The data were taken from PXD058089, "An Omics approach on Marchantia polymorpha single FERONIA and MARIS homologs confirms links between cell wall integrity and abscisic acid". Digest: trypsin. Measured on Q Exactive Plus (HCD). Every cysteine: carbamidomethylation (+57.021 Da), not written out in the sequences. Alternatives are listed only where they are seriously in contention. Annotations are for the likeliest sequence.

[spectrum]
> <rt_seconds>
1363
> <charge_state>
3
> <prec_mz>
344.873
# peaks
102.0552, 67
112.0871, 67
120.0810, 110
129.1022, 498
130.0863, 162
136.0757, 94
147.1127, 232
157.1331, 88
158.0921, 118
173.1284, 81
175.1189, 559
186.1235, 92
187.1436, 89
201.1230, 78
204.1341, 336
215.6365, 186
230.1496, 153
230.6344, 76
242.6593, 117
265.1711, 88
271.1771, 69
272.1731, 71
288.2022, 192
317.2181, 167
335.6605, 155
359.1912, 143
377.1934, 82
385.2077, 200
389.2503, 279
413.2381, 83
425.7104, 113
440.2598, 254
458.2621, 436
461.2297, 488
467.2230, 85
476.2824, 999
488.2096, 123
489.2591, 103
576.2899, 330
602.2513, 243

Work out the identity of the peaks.
y1 +R 175.1189; y2 +L 288.2022; y3 +T 389.2503; y4 +S 476.2824; b2 +TK 230.1496; b3 +E 359.1912; b4 +V 458.2621; y1-NH3 158.0921; y2-NH3 271.1771; y3-H2O(2+) 186.1235; E immonium 102.0552; R-NH3 immonium 112.0871

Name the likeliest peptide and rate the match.
TKEVVSTLR
P(correct): 99%
Alternatives: none found

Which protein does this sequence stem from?
F-actin-capping protein subunit beta (AXG93_1356s1260, A0A176WTL7), residues 237 to 245.

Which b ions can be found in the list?
b2, b3 and b4.

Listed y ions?
y1, y2, y3 and y4.